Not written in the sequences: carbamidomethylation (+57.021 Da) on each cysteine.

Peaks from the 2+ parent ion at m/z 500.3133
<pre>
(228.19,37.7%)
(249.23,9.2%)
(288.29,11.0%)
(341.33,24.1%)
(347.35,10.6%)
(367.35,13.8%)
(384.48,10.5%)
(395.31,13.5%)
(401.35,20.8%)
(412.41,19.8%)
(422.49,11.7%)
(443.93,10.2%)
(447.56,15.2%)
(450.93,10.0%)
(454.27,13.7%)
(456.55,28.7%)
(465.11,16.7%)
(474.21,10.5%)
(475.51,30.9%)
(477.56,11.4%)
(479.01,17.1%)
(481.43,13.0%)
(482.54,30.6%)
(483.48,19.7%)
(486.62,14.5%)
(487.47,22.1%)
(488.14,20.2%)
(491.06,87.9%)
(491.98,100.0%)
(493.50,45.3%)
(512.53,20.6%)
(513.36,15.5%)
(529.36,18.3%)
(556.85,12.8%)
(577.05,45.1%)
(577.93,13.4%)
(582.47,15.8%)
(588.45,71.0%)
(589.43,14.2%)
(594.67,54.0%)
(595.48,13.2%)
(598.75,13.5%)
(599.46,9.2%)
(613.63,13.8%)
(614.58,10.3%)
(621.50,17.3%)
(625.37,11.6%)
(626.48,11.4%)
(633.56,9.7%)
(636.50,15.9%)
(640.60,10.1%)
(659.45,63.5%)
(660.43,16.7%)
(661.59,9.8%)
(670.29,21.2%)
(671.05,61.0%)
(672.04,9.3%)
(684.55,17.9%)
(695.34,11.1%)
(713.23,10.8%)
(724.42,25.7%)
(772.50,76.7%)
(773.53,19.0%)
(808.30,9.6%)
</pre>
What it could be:
- LNLALQSIK [high, 98%]
Modifications: none
Molecular formula: C45H82N12O13
Cleavages seen: 5 of 8
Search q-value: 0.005
Neutral mass: 998.612 Da
Annotation: 228.19 b2, 341.33 b3, 347.35 y3, 395.31 b4-NH3, 412.41 b4, 475.51 y4, 491.06 prec-H2O++, 588.45 y5, 589.43 y5 M+1, 659.45 y6, 660.43 y6 M+1, 772.50 y7, 773.53 y7 M+1

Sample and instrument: Species: Magallana gigas. Conditions of this sample: material: gill mitochondria; extract: phosphoprotein-enriched mitochondrial proteins. Protease for the digest: trypsin. Fragments were measured at unit resolution, so match them within 0.5 m/z.